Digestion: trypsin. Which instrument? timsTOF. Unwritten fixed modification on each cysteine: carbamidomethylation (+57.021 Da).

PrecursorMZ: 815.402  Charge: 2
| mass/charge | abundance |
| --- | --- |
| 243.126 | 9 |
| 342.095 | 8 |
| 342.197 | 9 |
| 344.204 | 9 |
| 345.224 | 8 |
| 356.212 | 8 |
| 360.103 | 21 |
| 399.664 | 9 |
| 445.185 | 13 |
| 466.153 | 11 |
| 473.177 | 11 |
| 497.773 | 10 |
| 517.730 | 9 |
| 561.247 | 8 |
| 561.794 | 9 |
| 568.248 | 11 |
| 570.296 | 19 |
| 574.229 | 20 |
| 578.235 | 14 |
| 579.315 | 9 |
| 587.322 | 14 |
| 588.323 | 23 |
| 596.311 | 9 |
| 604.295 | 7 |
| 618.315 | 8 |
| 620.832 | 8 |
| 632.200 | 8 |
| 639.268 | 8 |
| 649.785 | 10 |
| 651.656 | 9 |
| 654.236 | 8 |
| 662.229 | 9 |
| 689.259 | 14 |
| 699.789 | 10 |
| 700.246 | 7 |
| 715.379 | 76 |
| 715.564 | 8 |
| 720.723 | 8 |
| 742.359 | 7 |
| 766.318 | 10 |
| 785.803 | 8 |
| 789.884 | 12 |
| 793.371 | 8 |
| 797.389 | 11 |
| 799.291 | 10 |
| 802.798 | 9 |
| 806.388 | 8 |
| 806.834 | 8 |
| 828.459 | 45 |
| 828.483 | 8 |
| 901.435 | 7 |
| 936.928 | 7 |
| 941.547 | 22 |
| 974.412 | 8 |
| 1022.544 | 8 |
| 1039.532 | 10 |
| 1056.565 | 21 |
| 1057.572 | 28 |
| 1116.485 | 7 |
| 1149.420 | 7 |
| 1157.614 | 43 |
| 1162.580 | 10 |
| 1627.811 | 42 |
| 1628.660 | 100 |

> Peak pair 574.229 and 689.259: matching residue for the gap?
Between the peaks lies a gap of 115.030, matching aspartate (D), for which the residue mass is 115.027.

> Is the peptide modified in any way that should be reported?
No, there is none to report.

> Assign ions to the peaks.
342.095 (b3-H2O); 345.224 (y3); 360.103 (b3); 473.177 (b4); 570.296 (y5-NH3); 574.229 (b5); 579.315 (y10 2+); 587.322 (y5); 689.259 (b6); 715.379 (y6); 742.359 (y13-NH3 2+); 806.388 (p-H2O 2+); 828.459 (y7); 941.547 (y8); 1039.532 (y9-NH3); 1056.565 (y9); 1057.572 (y9 isotope); 1157.614 (y10)

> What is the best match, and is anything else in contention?
EDDLTDLLQNQAVR
Reliability: very high

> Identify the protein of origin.
FA complementation group I (FANCI, A0A3Q1N4H1), residues 26 to 39.

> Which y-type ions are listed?
y3, y5, y6, y7, y8, y9 and y10.

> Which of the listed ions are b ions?
b3, b4, b5 and b6.

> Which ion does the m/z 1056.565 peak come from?
m/z 1056.565 is due to y9, that is, the last 9 residues (DLLQNQAVR), charge 1+.